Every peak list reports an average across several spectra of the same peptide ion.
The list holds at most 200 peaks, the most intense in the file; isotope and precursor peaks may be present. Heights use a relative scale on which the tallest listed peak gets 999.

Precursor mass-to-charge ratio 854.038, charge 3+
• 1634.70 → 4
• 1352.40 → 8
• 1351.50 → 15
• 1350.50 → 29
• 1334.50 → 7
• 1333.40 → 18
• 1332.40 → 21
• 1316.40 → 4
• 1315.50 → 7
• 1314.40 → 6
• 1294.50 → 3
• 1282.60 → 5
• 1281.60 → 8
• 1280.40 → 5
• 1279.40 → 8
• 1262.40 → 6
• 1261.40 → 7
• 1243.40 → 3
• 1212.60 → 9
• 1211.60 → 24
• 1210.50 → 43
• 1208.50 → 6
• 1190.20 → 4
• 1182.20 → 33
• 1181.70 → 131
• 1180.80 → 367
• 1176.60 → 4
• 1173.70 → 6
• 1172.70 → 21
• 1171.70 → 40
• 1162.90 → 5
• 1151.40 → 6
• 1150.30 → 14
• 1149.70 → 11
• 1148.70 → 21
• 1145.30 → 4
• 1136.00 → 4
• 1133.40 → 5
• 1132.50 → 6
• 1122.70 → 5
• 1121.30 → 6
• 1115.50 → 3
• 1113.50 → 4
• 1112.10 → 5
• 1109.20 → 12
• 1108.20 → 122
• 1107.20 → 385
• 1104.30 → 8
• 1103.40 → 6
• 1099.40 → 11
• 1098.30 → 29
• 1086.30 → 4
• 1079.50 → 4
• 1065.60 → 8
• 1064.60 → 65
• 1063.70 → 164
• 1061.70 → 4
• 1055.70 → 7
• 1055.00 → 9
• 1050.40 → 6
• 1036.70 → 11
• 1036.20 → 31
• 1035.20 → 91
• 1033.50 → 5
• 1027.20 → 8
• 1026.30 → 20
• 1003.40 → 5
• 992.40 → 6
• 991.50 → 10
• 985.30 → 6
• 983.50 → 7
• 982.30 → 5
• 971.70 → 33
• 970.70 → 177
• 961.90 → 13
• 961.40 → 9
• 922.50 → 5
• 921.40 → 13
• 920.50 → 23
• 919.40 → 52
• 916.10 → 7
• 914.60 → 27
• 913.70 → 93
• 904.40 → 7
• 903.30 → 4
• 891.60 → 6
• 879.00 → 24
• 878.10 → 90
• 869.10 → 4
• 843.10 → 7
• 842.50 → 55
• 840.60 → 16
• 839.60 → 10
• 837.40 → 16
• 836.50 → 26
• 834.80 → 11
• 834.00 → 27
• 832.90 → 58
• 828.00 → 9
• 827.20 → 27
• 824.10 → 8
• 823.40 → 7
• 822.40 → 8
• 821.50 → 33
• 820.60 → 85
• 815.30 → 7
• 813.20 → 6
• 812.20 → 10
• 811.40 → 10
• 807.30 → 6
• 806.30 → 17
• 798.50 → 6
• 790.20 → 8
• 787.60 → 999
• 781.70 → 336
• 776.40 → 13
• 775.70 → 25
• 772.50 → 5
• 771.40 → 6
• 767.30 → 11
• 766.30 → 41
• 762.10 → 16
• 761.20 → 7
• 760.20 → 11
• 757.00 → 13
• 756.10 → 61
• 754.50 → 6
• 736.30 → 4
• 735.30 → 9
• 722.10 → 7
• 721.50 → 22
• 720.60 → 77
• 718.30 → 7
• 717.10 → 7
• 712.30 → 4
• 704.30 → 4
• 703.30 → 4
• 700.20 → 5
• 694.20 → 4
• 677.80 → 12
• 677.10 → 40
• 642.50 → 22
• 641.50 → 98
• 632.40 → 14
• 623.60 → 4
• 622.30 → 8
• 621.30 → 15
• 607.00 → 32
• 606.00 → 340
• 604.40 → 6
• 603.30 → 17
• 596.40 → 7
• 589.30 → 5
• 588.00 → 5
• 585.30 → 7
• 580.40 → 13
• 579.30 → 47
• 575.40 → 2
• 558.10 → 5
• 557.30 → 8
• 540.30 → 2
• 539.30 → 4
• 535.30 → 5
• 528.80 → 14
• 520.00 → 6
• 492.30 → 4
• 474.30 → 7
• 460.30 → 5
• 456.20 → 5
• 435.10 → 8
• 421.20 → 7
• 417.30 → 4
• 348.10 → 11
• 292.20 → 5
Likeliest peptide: TVM[+15.9949]SGENADEASAAPGHPQDGSYPR
Certainty: very high
Modified residues: oxidation on M3
Elemental formula: C104H158N32O42S
Monoisotopic mass: 2559.0932 Da
Residues the ladder does not order: T1-V2, S4-G5, D9-E10, S12-A13, P15-H17, P18-D20, G21-R25
Annotation: y5 = 579.30 | y5 13C = 580.40 | y11(2+) = 606.00 | y12(2+) = 641.50 | y14(2+) = 720.60 | y15(2+) = 756.10 | y23-H2O(3+) or y23-NH3(3+) = 781.70 | y23(3+) = 787.60 | y16(2+) or y24(3+) = 820.60 | y17(2+) = 878.10 | y18(2+) = 913.70 | y8 = 919.40 | y8 13C = 920.50 | y19(2+) = 970.70 | y20(2+) = 1035.20 | y21(2+) or b22(2+) = 1063.70 | y22(2+) = 1107.20 | y23-H2O(2+) = 1171.70 | y23(2+) = 1180.80 | y11 = 1210.50 | y11 13C = 1211.60 | b14 = 1350.50 | b14 13C = 1351.50

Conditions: In terms of species, the sample is from Rattus norvegicus. MS/MS fragmentation: CID. The fragment scans are low resolution (about ±0.5 m/z).